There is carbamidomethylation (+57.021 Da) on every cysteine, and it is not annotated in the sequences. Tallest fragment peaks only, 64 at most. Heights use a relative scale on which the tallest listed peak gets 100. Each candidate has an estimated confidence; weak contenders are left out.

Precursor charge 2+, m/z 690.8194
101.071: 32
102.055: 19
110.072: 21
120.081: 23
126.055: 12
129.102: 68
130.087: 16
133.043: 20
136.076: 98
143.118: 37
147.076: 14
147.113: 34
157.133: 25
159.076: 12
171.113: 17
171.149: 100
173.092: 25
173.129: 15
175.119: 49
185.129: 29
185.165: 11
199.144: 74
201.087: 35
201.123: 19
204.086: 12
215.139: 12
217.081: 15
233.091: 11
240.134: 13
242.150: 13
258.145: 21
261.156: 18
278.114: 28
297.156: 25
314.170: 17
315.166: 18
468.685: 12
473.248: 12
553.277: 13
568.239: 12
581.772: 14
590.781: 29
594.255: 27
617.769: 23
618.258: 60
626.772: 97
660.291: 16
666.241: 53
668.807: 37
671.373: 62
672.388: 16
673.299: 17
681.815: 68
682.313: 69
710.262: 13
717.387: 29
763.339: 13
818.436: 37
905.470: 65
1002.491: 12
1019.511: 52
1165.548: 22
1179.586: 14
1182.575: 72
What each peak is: 147.113 y1 +K; 261.156 y2 +N; 671.373 y6; 590.781 y11²⁺; 201.087 b2 +AE; 314.170 b3 +L; 710.262 b7; 129.102 y1-H2O; 130.087 y1-NH3; 315.166 y3-NH3; 581.772 y11-H2O²⁺; 173.092 a2; 681.815 p-H2O²⁺; 682.313 p-NH3²⁺; 102.055 imm(E)
Candidate peptides:
1. AELATADPELANK with a calcium ion in place of two protons (+37.947 Da); the site is not settled (prob. 0.40)
Precursor neutral mass: 1379.624 Da

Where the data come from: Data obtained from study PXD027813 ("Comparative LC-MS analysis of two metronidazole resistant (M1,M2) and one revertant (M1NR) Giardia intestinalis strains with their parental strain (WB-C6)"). Source species: Giardia lamblia ATCC 50803. The sample: material: trophozoite cells; medium: TYI-S-33; strain: WB-C6; genotype: parental, metronidazole sensitive. The protease here was trypsin. Spectra were recorded on Q Exactive Plus using HCD fragmentation.